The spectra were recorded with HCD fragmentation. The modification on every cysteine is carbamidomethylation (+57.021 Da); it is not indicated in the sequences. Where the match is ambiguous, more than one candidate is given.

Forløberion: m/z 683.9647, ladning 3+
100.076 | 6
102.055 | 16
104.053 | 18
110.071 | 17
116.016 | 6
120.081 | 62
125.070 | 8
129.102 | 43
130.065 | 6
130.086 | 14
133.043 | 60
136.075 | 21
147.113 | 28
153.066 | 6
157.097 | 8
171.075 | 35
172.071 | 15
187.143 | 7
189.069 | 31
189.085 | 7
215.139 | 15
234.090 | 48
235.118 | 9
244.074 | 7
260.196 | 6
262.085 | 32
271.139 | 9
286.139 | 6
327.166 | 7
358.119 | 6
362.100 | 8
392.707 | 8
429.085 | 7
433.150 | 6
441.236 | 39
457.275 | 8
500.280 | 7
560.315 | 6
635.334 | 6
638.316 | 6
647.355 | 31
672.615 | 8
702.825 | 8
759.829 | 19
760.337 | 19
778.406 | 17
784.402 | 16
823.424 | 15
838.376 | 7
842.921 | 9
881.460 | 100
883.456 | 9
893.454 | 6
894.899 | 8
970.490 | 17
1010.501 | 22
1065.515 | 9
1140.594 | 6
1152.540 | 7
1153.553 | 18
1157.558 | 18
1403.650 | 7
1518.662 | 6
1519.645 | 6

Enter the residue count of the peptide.
A total of 17 residues.

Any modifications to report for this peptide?
No reportable modification.

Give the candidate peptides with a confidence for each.
  CTNGVDDMFEPHSWNLK, probability 99%

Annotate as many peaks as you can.
147.113 y1 | 260.196 y2 | 560.315 y4 | 647.355 y5 | 784.402 y6 | 392.707 y6 2+ | 881.460 y7 | 441.236 y7 2+ | 1010.501 y8 | 1157.558 y9 | 1403.650 y11 | 1518.662 y12 | 759.829 y12 2+ | 894.899 y15 2+ | 262.085 b2 | 433.150 b4 | 129.102 y1-H2O | 130.086 y1-NH3 | 244.074 b2-H2O | 358.119 b3-H2O | 133.043 a1 | 234.090 a2 | 157.097 GV internal | 172.071 NG internal | 235.118 PH internal | 271.139 NGV internal | 362.100 DDM internal | 102.055 immonium E | 104.053 immonium M | 110.071 immonium H | 120.081 immonium F

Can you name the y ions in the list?
y1, y2, y4, y5, y6, y7, y8, y9, y11, y12 and y15.